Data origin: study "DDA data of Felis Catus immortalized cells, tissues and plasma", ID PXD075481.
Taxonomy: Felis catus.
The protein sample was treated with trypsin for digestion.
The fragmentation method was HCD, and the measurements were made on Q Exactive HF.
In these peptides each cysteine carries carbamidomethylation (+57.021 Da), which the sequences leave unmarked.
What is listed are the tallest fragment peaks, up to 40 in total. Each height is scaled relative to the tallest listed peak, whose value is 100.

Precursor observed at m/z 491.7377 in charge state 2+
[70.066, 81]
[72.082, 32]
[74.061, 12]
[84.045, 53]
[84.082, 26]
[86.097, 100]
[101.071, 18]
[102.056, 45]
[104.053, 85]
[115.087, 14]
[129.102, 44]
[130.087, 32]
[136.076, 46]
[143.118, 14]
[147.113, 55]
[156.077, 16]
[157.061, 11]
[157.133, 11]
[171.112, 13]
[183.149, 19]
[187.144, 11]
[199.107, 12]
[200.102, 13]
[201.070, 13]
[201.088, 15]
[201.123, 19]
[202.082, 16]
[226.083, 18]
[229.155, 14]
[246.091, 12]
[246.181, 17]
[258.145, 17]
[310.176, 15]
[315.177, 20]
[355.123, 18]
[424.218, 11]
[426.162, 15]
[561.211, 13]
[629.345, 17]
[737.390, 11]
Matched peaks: y1 +K 147.113, y2 +Y 310.176, y3 +N 424.218, y6 +AEL 737.390, b2 +MN 246.091, y1-H2O 129.102, y1-NH3 130.087, immonium E-H2O 84.045, immonium K-NH3 84.082, immonium L/I 86.097, immonium E 102.056, immonium M 104.053, immonium Y 136.076
Best candidate: MNAELNYK
Estimated probability: 95%
Mods: none | Molecular formula: C42H67N11O14S | Theoretical neutral mass: 981.4590 Da | Precursor mass error: +1.9 ppm | Bond coverage: 4 of 7 | From protein: Glycolipid transfer protein (GLTP, A0ABI7Y583) | Protein's organism: Felis catus | Precursor neutral mass: 981.461 Da | Stretches of unproven order: M1-N2, A3-L5